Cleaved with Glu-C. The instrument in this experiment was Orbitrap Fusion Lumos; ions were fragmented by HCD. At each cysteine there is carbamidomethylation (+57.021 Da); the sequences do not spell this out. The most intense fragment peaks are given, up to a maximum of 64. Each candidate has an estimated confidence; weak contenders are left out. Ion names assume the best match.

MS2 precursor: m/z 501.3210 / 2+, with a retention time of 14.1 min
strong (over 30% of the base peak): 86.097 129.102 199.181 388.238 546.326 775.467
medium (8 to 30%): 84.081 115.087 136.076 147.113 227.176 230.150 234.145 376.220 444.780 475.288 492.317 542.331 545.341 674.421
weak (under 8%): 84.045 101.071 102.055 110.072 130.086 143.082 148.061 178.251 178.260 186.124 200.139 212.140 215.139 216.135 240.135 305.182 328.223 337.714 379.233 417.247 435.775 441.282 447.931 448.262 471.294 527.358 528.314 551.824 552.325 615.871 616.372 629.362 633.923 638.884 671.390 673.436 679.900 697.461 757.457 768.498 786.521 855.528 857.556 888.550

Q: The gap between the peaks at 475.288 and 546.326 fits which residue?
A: The spacing comes out at 71.038. That corresponds to alanine (A), residue mass 71.037.

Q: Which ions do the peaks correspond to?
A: y1 +K 147.113; y2 +S 234.145; y3 +A 305.182; y4 +A 376.220; y5 +V 475.288; y6 +A 546.326; y7 +K 674.421; y7^2 337.714; y8 +T 775.467; y8^2 388.238; y9 +I 888.550; y9^2 444.780; b2 +LI 227.176; b3 +T 328.223; b5 +KA 527.358; b7 +VA 697.461; b8 +A 768.498; b9 +S 855.528; y1-H2O 129.102; y1-NH3 130.086; y2-H2O 216.135; y6-H2O 528.314; y8-H2O 757.457; y8-H2O^2 379.233; y9-H2O^2 435.775; a2 199.181; parent-H2O^2 492.317; int AA-CO 115.087; int AA 143.082; int KA 200.139; int TK-H2O 212.140; int IT 215.139; int TK 230.150; Imm-K-NH3 84.081; Imm-L/I 86.097

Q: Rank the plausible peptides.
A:
  LITKAVAASK (0.99)